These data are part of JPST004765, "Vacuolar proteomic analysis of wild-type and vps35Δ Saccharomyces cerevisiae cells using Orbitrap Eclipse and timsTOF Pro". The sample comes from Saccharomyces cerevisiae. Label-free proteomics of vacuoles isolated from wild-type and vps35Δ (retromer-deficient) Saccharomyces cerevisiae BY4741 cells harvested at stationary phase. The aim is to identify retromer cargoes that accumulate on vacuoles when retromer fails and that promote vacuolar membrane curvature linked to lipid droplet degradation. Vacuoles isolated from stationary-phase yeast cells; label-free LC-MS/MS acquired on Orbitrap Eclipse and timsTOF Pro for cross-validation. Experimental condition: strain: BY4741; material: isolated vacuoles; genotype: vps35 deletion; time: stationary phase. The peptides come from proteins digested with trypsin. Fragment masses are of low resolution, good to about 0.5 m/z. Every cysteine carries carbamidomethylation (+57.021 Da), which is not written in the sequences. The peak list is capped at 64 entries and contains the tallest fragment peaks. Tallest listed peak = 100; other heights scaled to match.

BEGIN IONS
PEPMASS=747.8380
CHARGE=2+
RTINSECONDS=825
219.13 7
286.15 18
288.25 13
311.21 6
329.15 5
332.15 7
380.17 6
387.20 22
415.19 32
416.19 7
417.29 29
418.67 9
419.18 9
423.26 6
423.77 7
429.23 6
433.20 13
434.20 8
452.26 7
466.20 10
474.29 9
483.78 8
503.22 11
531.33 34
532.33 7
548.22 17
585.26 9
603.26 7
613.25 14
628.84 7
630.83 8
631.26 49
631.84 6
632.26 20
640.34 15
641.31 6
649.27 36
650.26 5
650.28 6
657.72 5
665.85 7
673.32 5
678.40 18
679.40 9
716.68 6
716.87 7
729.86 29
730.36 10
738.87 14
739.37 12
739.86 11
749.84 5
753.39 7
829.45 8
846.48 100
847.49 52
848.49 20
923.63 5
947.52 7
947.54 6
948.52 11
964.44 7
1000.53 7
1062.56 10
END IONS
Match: ESSEDTPAFNEIR - 99%
Monoisotopic mass: 1493.6634 Da; Error: -1.3 ppm; Intensity explained: 56%; Cleavages seen: 7 of 12; From protein: Carbon catabolite-derepressing protein kinase (SNF1, P06782); Location: 368-380; Species: Saccharomyces cerevisiae; Precursor neutral mass: 1493.661 Da; Cleavage: one end was not made by the enzyme
Peak annotations:
286.15: b3-H2O
288.25: y2
415.19: b4-H2O
417.29: y3
423.77: y7 2+
433.20: b4
474.29: y8 2+
531.33: y4
532.33: y4 isotope
548.22: b5
631.26: b6-H2O
649.27: b6
650.26: b6 isotope
678.40: y5
679.40: y5 isotope
738.87: parent-H2O 2+
829.45: y7-NH3
846.48: y7
847.49: y7 isotope
947.52: y8
964.44: b9
1062.56: y9